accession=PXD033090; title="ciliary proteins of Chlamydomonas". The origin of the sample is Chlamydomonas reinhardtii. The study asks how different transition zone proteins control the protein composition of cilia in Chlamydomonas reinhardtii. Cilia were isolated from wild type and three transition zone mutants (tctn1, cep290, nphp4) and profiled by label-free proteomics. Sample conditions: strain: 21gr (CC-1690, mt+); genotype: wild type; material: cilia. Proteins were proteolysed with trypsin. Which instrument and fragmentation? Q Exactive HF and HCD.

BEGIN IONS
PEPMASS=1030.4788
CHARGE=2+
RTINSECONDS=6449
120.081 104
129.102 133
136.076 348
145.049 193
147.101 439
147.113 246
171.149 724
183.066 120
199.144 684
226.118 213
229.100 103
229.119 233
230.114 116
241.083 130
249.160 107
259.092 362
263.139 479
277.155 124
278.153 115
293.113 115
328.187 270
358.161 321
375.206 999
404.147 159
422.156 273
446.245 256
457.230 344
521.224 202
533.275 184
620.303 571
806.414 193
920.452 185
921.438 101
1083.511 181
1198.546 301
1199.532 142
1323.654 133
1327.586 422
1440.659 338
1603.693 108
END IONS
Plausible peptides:
  VVEEYLEDYNSVSSAPMK (confidence 0.99)
Mods: none
Chemical formula: C90H138N20O33S
Calculated mass: 2058.9456 Da
Intensity explained: 75%
Backbone bonds with an ion: 14 of 17
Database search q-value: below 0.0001
Species: Chlamydomonas reinhardtii
Order not fixed by the main ion series: Y5-L6, S11-V12
Peak assignments:
129.10: y1-H2O
136.08: immonium Y
147.11: y1
171.15: a2
199.14: b2
229.10: PM internal
229.12: VE internal
241.08: EE-H2O internal
249.16: YL-CO internal
259.09: EE internal
277.16: YL internal
278.15: y2
293.11: EY internal
328.19: b3
358.16: VEE internal
375.21: y3
404.15: EEY-H2O internal
422.16: EEY internal
446.25: y4
457.23: b4
521.22: VEEY internal
533.28: y5
806.41: y8
920.45: y9
1083.51: y10
1198.55: y11
1327.59: y12
1440.66: b12